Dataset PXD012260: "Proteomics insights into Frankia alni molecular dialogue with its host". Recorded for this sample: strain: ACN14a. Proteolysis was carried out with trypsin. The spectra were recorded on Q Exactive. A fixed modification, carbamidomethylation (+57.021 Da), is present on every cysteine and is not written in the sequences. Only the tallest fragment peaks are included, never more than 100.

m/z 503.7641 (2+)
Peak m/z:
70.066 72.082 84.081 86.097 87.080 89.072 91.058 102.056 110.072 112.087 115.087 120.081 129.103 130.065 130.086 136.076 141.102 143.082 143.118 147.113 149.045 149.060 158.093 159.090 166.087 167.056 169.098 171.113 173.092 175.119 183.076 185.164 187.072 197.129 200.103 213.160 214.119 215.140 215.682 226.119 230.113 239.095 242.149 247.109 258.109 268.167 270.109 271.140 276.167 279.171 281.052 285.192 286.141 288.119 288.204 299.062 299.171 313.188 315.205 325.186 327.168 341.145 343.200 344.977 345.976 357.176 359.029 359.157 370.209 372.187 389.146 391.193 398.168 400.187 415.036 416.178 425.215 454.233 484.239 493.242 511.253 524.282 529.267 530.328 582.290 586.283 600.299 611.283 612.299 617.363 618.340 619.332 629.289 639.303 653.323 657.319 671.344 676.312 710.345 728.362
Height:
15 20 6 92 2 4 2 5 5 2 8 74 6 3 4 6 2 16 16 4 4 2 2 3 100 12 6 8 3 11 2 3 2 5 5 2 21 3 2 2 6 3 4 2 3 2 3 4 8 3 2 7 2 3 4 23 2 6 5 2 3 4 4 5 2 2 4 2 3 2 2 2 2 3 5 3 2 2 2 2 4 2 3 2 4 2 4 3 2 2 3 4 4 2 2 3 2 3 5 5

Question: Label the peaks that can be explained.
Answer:
y1: 166.087
Imm-L/I: 86.097
Imm-F: 120.081
b3: 214.119
Imm-V: 72.082
int AV-CO: 143.118
b2: 143.082
a2: 115.087
int AV: 171.113
a4: 285.192
int TAG: 230.113
b4: 313.188
b9: 728.362
b9-H2O: 710.345
Imm-E: 102.056
int TAGI: 343.200
b7-H2O: 582.290
b7: 600.299
int AAV: 242.149
y2: 279.171
b5: 370.209
int GET-H2O: 270.109
int TA: 173.092
int GET: 288.119
b8-H2O: 653.323
int AVGE: 357.176
int GE: 187.072
int VGE: 286.141
int GETA: 359.157
int AAVG: 299.171

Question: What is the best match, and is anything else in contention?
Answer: AAAVGETAGIF
P(correct): 99%

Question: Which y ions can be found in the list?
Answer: y1 and y2.

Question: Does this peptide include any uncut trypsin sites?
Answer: Zero.

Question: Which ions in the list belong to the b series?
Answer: b2, b3, b4, b5, b7 and b9.

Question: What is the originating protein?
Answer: 2-methylcitrate dehydratase 2 (prpD, Q0RFS8), residues 478 to 488.